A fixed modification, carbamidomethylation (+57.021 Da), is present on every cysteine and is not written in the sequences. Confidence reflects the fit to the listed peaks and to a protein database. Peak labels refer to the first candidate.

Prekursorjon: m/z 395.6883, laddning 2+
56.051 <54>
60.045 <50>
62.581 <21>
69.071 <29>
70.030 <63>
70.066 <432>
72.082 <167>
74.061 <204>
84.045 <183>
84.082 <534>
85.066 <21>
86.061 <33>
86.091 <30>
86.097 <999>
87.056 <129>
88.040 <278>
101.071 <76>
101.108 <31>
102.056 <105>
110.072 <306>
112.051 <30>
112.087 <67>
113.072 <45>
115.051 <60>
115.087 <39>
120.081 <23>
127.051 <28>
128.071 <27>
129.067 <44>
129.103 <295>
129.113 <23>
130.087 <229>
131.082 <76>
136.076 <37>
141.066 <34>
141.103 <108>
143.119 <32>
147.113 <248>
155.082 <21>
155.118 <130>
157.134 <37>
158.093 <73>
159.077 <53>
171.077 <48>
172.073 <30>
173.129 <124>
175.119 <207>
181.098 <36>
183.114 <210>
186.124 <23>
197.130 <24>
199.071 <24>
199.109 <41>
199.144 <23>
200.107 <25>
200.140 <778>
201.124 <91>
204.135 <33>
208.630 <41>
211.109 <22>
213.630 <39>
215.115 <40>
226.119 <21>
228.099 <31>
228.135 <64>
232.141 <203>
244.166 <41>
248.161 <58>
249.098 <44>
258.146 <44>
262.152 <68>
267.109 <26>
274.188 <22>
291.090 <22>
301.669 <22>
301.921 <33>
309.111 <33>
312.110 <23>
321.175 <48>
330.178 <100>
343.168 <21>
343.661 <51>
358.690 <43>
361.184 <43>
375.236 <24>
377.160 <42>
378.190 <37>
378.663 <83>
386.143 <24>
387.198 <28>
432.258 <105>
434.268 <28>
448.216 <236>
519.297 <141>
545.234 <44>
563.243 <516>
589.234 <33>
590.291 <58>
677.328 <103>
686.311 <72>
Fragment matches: 175.119 = y1 +R; 232.141 = y2 +G; 361.184 = y3 +E; 448.216 = y4 +S; 563.243 = y5 +D; 228.135 = b2 +NI; 158.093 = y1-NH3; 215.115 = y2-NH3; 545.234 = y5-H2O; 211.109 = b2-NH3; 87.056 = a1; 200.140 = a2; 60.045 = imm. S; 84.045 = imm. E-H2O; 86.097 = imm. L/I; 88.040 = imm. D; 102.056 = imm. E; 112.087 = imm. R-NH3; 129.113 = imm. R
Interpretation: NIDSEGR 0.98
Calculated monoisotopic mass: 789.3617 Da | Share of listed intensity explained: 41% | Protein match: TBC1 domain family member 15 (TBC1D15, Q8TC07) | Location: 325-331 | Neutral mass: 789.362 Da

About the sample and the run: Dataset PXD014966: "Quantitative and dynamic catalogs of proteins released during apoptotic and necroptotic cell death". Species sampled: Homo sapiens. Experimental condition: time: 7 h; method: label-free. Protease used: trypsin. These are HCD spectra.